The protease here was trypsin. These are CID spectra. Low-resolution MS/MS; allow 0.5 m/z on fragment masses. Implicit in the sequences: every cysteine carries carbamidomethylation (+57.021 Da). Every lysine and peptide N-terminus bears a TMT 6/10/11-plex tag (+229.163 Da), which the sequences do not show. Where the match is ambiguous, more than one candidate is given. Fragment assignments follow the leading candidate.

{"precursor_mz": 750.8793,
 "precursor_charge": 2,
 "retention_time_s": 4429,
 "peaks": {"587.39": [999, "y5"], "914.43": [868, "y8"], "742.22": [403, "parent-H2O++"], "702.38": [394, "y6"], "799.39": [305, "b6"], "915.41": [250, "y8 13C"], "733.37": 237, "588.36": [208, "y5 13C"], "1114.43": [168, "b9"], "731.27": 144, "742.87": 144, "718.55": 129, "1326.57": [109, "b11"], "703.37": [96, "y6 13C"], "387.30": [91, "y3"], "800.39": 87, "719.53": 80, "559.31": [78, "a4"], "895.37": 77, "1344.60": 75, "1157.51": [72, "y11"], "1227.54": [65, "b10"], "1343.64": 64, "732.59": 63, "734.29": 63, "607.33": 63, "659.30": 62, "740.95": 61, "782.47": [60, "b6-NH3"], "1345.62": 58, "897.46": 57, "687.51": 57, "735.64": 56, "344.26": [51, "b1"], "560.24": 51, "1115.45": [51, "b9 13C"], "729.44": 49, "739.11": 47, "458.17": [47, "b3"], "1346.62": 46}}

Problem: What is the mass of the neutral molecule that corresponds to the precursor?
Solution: 1499.744 Da [(m/z − 1.00728) × 2].

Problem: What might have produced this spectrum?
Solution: NGGEPDDAELVR - very strong

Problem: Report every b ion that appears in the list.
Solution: b1, b3, b6, b9, b10 and b11.

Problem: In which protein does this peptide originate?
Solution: A-kinase anchor protein 7 isoforms alpha and beta (AKAP7, O43687), residues 43 to 54.